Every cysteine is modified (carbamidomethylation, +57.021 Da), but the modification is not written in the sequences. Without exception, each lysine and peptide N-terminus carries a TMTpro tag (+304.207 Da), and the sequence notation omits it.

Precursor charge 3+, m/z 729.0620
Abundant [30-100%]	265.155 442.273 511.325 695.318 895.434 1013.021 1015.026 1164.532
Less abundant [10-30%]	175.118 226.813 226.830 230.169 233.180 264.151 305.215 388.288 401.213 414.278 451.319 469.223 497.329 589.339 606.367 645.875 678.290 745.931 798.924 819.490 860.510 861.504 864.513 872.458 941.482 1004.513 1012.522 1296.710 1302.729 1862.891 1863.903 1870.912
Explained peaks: 175.118 y1+, 469.223 y3+, 695.318 y5+, 895.434 y7+, 1164.532 y10+, 798.924 y11++, 872.458 y12++, 442.273 b1+, 589.339 b2+, 511.325 b3++, 645.875 b6++, 745.931 b8++, 678.290 y5-NH3+, 414.278 a1+, 305.215 cleaved tag
Peptide matches:
1. HFKPGDTVPEMYR (prob. 99%)
Modified residues: only the fixed ones | Monoisotopic mass: 2184.1647 Da | Share of listed intensity explained: 46% | Cleavages seen: 7 of 12 | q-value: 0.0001 | Neutral mass: 2184.164 Da

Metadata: The proteins were cleaved with trypsin. Tandem mass spectra were obtained on Orbitrap Fusion Lumos.